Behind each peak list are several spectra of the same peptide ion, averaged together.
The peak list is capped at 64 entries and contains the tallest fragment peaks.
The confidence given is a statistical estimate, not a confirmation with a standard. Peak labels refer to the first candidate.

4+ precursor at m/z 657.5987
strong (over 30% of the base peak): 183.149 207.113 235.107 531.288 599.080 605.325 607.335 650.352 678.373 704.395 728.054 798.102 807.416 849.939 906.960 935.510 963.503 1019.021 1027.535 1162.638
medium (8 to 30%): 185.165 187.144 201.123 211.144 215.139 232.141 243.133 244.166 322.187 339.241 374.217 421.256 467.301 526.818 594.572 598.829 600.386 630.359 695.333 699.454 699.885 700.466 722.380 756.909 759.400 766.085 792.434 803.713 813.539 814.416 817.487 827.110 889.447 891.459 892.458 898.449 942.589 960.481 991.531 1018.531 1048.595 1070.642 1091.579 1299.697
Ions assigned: 322.187 y2 | 421.256 y3 | 607.335 y4 | 678.373 y5 | 807.416 y6 | 935.510 y7 | 1048.595 y8 | 1162.638 y9 | 1299.697 y10 | 650.352 y10^2 | 699.885 y11^2 | 756.909 y12^2 | 814.416 y13^2 | 849.939 y14^2 | 766.085 y19^3 | 599.080 y20^4 | 235.107 b2 | 898.449 y15-18^2 | 1019.021 y17-18^2 | 207.113 a2 | 183.149 internal-PL-28 | 211.144 internal-PL | 339.241 internal-PLK | 467.301 internal-PLKQ
Matches:
  FSPLKQIN[Deamidated]ADNVHNLKEAWVFR, 0.90
  FSPLKQ[Deamidated]INADNVHNLKEAWVFR, 0.10
These differ only in where the modification sits.
PTMs: deamidation on N8 | Formula: C121H183N33O33 | Matched intensity: 46% | Bonds covered: 15 of 21 | Source protein: Quinoprotein glucose dehydrogenase (gcd, P15877) | Residues: 180-201

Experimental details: Sample origin: Escherichia coli. Peptides were fragmented with HCD.